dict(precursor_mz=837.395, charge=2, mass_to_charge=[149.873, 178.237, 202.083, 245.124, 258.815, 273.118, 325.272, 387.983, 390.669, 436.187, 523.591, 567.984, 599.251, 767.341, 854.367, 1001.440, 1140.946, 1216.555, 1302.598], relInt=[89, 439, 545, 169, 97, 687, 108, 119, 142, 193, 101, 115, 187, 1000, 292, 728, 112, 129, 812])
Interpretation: NSAVSTIFSPAYC(+57.02)EK
Confidence: 99%
Runners-up: none
Modifications: carbamidomethylation on C13
Monoisotopic mass: 1672.7767 Da
Share of listed intensity explained: 76%
Cleavages seen: 8 of 14
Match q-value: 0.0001
Source protein: Sulfide:quinone oxidoreductase, mitochondrial (LOC113494746, A0A7E5VLC4)
Location: 152-166
What each peak is:
202.083 b2
245.124 a3
273.118 b3
436.187 y3
599.251 y4
767.341 y6
854.367 y7
1001.440 y8
1302.598 y11

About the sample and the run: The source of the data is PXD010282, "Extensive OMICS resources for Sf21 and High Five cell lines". Species in the dataset: Spodoptera frugiperda and Trichoplusia ni. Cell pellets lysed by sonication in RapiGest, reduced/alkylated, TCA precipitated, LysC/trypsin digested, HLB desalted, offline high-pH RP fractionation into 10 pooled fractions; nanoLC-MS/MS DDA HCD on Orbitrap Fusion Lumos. Sample details: strain: High Five; material: cells; extract: tryptic peptides, high pH reversed-phase prefractionated; method: MaxQuant Andromeda peak list, HCD FTMS. Protease: trypsin. Charge deconvolution was applied to those fragments whose charge was readable.